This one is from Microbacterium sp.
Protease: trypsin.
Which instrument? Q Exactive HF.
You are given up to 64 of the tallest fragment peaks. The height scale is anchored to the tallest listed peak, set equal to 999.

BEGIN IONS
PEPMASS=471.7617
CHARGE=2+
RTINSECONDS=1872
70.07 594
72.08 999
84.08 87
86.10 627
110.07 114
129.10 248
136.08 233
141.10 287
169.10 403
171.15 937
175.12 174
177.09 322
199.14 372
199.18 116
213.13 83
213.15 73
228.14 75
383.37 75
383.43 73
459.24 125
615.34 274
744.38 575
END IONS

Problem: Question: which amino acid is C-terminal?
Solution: Arginine [R].

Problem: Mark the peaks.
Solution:
175.12 → y1 +R
459.24 → y3 +FH
615.34 → y5 +GV
744.38 → y6 +E
199.14 → b2 +VV
171.15 → a2
72.08 → imm V
110.07 → imm H

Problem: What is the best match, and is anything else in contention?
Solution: VVEGVFHR
Confidence in the match: 0.99
Not ruled out: none

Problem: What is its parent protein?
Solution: Xaa-Pro aminopeptidase (F6W70_05575, A0AAD3ZZT5, Microbacterium maritypicum), residues 238 to 245 (other genes whose proteins hold it: 2).

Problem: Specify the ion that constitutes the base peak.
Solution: The m/z 72.08 peak is imm V, meaning the immonium ion of valine.